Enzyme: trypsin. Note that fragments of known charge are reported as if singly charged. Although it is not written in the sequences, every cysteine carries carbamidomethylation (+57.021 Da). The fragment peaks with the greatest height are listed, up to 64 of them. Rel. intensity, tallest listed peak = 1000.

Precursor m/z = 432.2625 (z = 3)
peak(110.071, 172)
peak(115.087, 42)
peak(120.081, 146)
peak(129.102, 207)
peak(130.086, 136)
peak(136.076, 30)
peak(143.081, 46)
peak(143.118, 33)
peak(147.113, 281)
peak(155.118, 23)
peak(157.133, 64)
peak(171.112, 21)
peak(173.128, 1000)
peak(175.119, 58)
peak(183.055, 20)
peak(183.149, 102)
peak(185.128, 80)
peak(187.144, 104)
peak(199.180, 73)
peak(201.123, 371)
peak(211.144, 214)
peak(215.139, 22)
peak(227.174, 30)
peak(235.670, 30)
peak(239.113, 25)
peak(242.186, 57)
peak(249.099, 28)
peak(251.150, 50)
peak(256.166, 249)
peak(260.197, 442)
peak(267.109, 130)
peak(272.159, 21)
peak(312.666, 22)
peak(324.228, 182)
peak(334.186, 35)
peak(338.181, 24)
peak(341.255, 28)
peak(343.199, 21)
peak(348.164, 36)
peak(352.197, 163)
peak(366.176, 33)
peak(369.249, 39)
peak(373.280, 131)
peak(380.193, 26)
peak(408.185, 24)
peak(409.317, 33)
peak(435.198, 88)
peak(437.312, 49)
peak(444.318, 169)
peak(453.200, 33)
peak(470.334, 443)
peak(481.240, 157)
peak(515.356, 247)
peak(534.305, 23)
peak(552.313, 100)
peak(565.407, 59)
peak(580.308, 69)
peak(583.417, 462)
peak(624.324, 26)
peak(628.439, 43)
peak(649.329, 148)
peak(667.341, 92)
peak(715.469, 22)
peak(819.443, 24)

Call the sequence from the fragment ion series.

Converting the precursor at m/z 432.2625 (3+) to neutral mass gives 1293.766 Da.

Take water plus a proton (19.018) as the start and read the y series from the C-terminus:
y1 147.113: +128.095 = K
y2 260.197: +113.084 = L/I
y3 373.280: +113.083 = L/I
y4 444.318: +71.038 = A
y5 515.356: +71.038 = A
y6 628.439: +113.083 = L/I
y7 715.469: +87.030 = S
Remainder from the last y ion to MH+: 579.30 = a gap, not read here

b ions, from the N-terminus, starting at a proton (1.007):
b2 215.139: +214.132 = possibly L/I + T
b3 352.197: +137.058 = H
b4 481.240: +129.043 = E
b5 580.308: +99.068 = V
b6 667.341: +87.033 = S

That gives {214.132}HEVSLAALLK; these steps do not settle the rest. I and L are not distinguished.

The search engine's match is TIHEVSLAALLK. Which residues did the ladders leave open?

214.132: TI, 214.132 by calculation
The peptide's calculated mass is 1293.766 Da.

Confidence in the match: 0.99
Peaks accounted for:
mz,ion
260.197,y2
147.113,y1
256.166,internal LAA
515.356,y5
129.102,y1-H2O
110.071,immonium H
444.318,y4
352.197,b3
481.240,b4
649.329,b6-H2O
130.086,y1-NH3
373.280,y3
187.144,y3²⁺
552.313,a5
667.341,b6
580.308,b5
242.186,y2-H2O
628.439,y6
369.249,internal LAAL
348.164,internal HEV-H2O
334.186,b3-H2O
366.176,internal HEV
380.193,internal IHE
715.469,y7
215.139,b2
343.199,internal SLAA
272.159,internal SLA